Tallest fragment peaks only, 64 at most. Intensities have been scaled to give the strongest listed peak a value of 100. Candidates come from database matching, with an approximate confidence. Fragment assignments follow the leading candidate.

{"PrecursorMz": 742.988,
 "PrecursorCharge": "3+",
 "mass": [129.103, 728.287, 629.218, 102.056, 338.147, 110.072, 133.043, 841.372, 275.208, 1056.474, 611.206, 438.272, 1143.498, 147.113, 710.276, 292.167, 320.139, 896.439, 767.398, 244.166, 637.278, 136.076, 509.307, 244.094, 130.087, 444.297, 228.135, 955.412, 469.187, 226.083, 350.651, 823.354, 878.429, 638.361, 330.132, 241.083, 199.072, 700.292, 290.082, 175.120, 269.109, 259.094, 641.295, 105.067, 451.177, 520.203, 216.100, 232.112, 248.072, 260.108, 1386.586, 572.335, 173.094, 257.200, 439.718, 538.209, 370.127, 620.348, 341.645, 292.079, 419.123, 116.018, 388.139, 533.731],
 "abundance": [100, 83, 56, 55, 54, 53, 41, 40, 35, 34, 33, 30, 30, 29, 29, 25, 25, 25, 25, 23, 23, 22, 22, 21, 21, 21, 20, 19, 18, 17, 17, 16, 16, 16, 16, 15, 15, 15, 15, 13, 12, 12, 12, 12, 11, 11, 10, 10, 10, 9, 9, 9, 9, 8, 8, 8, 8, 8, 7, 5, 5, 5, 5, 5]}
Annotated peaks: 102.056 a1, 110.072 immonium H, 129.103 y1-H2O, 130.087 y1-NH3, 133.043 immonium C(cam), 136.076 immonium Y, 147.113 y1, 173.094 a2, 216.100 NE-CO internal, 226.083 NE-H2O internal, 228.135 LN internal, 232.112 C[+57.0215]V-CO internal, 241.083 EE-H2O internal, 244.094 NE internal, 248.072 SC[+57.0215] internal, 257.200 y2-H2O, 259.094 EE internal, 260.108 C[+57.0215]V internal, 269.109 HM internal, 275.208 y2, 290.082 C[+57.0215]E internal, 292.079 MC[+57.0215] internal, 292.167 YK internal, 320.139 b3-H2O, 330.132 EEA internal, 338.147 b3, 370.127 EEE-H2O internal, 388.139 EEE internal, 419.123 C[+57.0215]EE internal, 438.272 y3, 439.718 y7-H2O^2, 451.177 b4-H2O, 469.187 b4, 509.307 y4, 533.731 b9-H2O^2, 611.206 b5-H2O, 629.218 b5, 700.292 a6, 710.276 b6-H2O, 728.287 b6, 767.398 y6, 823.354 b7-H2O, 841.372 b7, 878.429 y7-H2O, 896.439 y7, 955.412 b8, 1056.474 y8, 1143.498 y9, 1386.586 y11
Match: EAHMC[+57.0215]VLNESC[+57.0215]EEEAYKK
Estimated confidence: 99%
Next best: none
Mods: carbamidomethylation on C5 and carbamidomethylation on C11
Formula: C91H143N25O34S3
Theoretical neutral mass: 2225.9391 Da
Cleavages seen: 14 of 17
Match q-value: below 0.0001
Protein match: 40S ribosomal protein S12 (NCU06432, Q7RV74)
Taxon: Neurospora crassa
Precursor neutral mass: 2225.942 Da

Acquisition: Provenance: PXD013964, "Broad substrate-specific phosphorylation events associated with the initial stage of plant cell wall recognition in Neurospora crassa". Sample organism: Neurospora crassa. Conditions of this sample: strain: FGSC 2489; genotype: wild type; medium: Vogel's salts, pre-grown on 2% sucrose; treatment: cellobiose; dose: 0.5%; time: 2 minute. The peptides result from digestion with trypsin. Instrument of acquisition: Q Exactive.